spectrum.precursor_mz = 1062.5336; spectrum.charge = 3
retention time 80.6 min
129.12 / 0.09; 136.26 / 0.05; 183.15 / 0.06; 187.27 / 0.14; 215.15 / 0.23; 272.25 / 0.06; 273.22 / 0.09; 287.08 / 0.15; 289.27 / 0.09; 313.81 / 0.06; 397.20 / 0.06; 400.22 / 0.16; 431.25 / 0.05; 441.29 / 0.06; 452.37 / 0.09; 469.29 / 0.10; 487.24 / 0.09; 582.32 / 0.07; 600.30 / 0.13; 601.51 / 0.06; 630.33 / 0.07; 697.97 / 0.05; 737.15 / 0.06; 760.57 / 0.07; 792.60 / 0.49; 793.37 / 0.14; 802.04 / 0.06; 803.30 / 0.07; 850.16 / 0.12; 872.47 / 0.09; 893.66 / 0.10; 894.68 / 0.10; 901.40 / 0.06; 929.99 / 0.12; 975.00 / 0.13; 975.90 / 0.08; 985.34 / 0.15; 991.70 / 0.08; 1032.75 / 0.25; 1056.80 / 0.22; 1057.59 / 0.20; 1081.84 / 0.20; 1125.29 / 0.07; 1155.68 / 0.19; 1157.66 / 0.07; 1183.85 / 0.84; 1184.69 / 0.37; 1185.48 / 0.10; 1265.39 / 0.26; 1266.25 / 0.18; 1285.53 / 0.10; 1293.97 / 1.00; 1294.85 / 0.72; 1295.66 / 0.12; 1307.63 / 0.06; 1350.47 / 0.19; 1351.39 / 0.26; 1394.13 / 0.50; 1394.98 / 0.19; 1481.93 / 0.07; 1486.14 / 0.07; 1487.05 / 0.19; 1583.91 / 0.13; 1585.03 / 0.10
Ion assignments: 129.12 is y1-H2O; 136.26 is immonium Y; 215.15 is b2; 272.25 is b3; 400.22 is b4; 431.25 is y4; 469.29 is b5-H2O; 487.24 is b5; 582.32 is b6-H2O; 600.30 is b6; 792.60 is y15++; 802.04 is b15++; 850.16 is y16++; 872.47 is y8; 893.66 is y17++; 975.00 is y18++; 991.70 is b19-H2O++; 1056.80 is p-H2O+++; 1081.84 is y20++; 1157.66 is b22++; 1183.85 is y22++; 1265.39 is y23++; 1293.97 is y24++; 1350.47 is y25++; 1394.13 is y26++; 1486.14 is y28++; 1583.91 is y15; 1585.03 is y15 13C
Sequence: ITGQSLGYGFVNYSDPNDADKAINTLNGLK
Confidence: high, 99%
Not ruled out: nothing close
Mods: none
Share of listed intensity explained: 54%
Bonds covered: 14 of 29
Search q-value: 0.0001
Species: Mus musculus

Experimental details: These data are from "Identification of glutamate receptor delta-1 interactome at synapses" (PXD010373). The sample comes from Mus musculus. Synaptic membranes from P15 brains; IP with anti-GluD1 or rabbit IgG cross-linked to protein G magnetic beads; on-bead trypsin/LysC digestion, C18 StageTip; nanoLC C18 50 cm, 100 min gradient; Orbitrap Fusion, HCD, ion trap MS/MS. Sample conditions: strain: Swiss; material: brain synaptic membrane fraction; time: postnatal day 15; extract: immunoprecipitation, on-bead tryptic digest. Proteins were cut into peptides with trypsin. Fragment spectra were generated by HCD and measured on Orbitrap Fusion Lumos. Fragments were measured at unit resolution, so match them within 0.5 m/z.